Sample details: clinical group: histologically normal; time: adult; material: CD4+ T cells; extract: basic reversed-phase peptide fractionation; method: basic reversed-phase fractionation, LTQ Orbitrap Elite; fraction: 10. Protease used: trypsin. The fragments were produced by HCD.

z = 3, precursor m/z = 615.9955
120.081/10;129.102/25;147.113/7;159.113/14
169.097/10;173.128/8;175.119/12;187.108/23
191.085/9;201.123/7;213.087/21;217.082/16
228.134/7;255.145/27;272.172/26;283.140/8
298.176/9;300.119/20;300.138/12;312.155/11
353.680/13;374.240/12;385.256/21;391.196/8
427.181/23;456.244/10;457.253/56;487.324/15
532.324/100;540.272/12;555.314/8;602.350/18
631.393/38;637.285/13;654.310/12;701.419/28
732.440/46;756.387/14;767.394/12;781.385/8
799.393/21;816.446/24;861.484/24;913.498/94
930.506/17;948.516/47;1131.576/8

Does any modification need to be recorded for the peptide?
Yes, the peptide is modified: carbamylation on the N-terminus and deamidation on N1.

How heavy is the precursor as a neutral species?
The calculation (m/z − 1.00728) × 3 returns 1844.965 Da.

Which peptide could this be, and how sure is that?
[Carbamyl]-N[Deamidated]GKPVTTGVSETVFLPR
Confidence: very strong, 99%

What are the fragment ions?
532.324 y4, 948.516 y8, 732.440 y6, 631.393 y5, 255.145 y2-NH3, 272.172 y2, 861.484 y7, 187.108 internal VS, 799.393 b8, 385.256 y3, 930.506 y8-H2O, 217.082 internal SE, 159.113 internal VS-CO, 175.119 y1, 540.272 b5, 120.081 Imm-F, 456.244 internal PVTTG, 169.097 internal VS-H2O, 298.176 internal PVT, 173.128 internal VT-CO, 781.385 b8-H2O, 391.196 b8-H2O^2, 555.314 internal PVTTGV, 201.123 internal VT

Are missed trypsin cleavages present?
Missed cleavages: none.

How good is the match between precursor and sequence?
Calculation gives m/z 615.9950, hence an error of +0.8 ppm.

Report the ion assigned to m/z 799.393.
At m/z 799.393: b8, corresponding to the first 8 residues (NGKPVTTG), charge 1+.

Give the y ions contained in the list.
y1, y2, y3, y4, y5, y6, y7 and y8.